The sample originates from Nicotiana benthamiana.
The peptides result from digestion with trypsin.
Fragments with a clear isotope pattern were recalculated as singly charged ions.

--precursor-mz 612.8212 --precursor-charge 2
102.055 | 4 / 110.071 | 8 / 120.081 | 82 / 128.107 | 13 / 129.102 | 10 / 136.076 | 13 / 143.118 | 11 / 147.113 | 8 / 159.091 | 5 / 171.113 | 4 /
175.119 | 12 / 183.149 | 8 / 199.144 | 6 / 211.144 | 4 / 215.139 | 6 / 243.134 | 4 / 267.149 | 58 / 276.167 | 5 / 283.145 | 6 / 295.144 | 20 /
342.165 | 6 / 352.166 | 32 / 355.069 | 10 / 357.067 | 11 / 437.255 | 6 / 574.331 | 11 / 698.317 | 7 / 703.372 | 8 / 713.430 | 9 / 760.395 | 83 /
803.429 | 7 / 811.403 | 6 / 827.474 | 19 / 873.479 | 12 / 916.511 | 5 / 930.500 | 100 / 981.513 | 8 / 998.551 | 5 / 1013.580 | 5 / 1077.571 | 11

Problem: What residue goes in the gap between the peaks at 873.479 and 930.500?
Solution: That is a gap of 57.021, so it matches glycine (G) (residue mass 57.021).

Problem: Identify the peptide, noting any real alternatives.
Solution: {"FFGIGENALTR": "99%"}

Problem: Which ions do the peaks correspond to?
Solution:
y9	930.500
y7	760.395
immonium F	120.081
a2	267.149
b3	352.166
b2	295.144
y8	873.479
y1	175.119
y5	574.331
int GI-28	143.118
y10	1077.571
y6	703.372
int LT	215.139
y2	276.167
int GI	171.113
immonium E	102.055

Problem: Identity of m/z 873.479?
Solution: m/z 873.479 is assigned as y8, that is, the last 8 residues (IGENALTR), charge 1+.

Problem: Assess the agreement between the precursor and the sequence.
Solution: By calculation the m/z is 612.8222, which means an error of -1.7 ppm.

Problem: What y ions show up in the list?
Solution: y1, y2, y5, y6, y7, y8, y9 and y10.

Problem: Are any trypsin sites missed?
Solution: None were missed.